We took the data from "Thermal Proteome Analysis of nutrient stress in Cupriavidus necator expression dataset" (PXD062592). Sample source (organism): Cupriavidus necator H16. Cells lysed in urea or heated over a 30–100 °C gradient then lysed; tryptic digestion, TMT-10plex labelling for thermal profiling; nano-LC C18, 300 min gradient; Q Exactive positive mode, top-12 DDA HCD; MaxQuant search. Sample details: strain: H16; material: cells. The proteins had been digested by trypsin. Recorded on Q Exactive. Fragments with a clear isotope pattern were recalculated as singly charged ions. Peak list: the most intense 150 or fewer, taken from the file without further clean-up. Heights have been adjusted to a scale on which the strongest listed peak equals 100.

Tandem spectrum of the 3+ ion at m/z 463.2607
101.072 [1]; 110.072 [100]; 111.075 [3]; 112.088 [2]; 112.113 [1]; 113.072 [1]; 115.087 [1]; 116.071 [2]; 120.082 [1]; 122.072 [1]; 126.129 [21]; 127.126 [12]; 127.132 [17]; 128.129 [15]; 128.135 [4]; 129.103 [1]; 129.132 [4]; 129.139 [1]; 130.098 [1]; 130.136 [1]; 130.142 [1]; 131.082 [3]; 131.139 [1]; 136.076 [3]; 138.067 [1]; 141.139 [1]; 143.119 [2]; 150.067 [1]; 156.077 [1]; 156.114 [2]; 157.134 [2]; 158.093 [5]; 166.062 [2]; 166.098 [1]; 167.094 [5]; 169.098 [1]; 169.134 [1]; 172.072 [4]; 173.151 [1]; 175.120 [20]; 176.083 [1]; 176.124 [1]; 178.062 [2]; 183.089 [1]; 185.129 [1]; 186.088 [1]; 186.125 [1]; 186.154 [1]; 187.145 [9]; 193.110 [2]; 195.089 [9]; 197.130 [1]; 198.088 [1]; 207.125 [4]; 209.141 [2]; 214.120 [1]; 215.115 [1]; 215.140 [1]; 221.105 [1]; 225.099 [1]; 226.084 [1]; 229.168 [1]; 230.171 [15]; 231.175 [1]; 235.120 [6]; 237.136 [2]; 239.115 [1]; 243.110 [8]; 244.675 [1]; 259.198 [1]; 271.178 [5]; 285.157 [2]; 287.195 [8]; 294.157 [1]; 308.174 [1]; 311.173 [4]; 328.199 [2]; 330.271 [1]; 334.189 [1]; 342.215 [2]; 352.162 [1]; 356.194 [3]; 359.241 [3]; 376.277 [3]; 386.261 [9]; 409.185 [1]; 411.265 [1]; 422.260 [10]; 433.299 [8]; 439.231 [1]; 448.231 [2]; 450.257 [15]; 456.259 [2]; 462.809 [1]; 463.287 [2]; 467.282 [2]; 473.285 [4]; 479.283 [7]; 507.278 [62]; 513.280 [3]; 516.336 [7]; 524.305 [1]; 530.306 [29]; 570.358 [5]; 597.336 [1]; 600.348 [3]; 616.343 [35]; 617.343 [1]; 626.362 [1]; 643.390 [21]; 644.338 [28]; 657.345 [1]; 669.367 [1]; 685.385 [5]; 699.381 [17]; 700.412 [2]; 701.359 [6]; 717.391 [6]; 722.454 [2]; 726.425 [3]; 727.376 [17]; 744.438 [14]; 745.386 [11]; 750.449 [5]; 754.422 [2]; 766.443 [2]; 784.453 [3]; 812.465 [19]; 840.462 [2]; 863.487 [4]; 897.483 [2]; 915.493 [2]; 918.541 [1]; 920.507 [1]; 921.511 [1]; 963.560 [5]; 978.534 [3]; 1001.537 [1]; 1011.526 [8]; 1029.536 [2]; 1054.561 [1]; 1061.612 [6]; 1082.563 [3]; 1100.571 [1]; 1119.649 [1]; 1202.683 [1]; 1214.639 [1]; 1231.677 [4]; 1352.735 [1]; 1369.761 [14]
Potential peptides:
  (tmt)-GYGHTLGNALR 99%
Theoretical neutral mass: 1386.7571 Da | Mass error: +2.3 ppm | Matched intensity: 73% | Bond coverage: 10 of 10 | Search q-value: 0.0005 | Protein: DNA-directed RNA polymerase subunit alpha (rpoA, Q0K645) | Precursor neutral mass: 1386.760 Da
Fragment assignments: 110.072 imm. H, 507.278 b3, 616.343 a4, 530.306 y5, 644.338 b4, 643.390 y6, 126.129 reporter, 175.120 y1, 727.376 b5-18, 127.132 reporter, 128.129 reporter, 230.171 whole tag, 450.257 b2, 744.438 y7, 127.126 reporter, 745.386 b5, 422.260 a2, 195.089 int(GH), 187.145 int(TL-28), 1011.526 b8-18, 287.195 b1, 243.110 int(GNA), 479.283 a3, 717.391 a5, 158.093 y1-17, 167.094 int(GH-28), 271.178 y2-17, 863.487 y8-18, 473.285 y4, 172.072 int(GN), 129.132 reporter, 128.135 reporter, 356.194 int(LGNA), 111.075 imm. H M+1, 1082.563 b9-18, 136.076 imm. Y, 513.280 y5-17, 726.425 y7-18, 359.241 y3, 285.157 int(LGN), 112.088 imm. R-17, 915.493 b7, 840.462 b6-18, 1029.536 b8, 342.215 y3-17, 456.259 y4-17, 157.134 int(AL-28), 897.483 b7-18, 185.129 int(AL), 131.139 reporter, 617.343 a4 M+1, 215.140 int(TL), 626.362 y6-17, 129.139 reporter, 231.175 whole tag M+1, 259.198 a1, 130.142 reporter, 1100.571 b9, 130.136 reporter, 239.115 int(HT), 186.088 int(NA), 1001.537 a8, 221.105 int(HT-18), 176.124 y1 M+1, 197.130 int(TL-18), 920.507 y9-18